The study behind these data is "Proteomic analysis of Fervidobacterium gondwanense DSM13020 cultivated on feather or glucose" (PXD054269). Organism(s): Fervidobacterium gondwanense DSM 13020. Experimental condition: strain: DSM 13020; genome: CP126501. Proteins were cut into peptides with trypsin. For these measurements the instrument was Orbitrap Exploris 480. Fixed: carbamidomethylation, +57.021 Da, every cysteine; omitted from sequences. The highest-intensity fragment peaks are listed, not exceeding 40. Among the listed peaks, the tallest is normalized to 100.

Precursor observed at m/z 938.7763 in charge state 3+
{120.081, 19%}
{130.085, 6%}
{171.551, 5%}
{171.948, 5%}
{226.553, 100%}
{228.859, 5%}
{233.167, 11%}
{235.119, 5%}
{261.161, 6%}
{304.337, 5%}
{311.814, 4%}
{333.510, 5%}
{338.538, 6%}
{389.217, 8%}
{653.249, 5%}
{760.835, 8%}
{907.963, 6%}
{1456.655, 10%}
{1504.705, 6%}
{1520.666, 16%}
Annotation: 1520.666 [y13]; 760.835 [y13++]; 261.161 [b2]; 389.217 [b3]; 130.085 [y1-NH3]; 233.167 [a2]; 120.081 [Imm-F]
Putative peptide: FLQMFGDTALGIPHSDFENALSEM[Oxidation]K
Estimated probability: 60%
Neutral mass: 2813.307 Da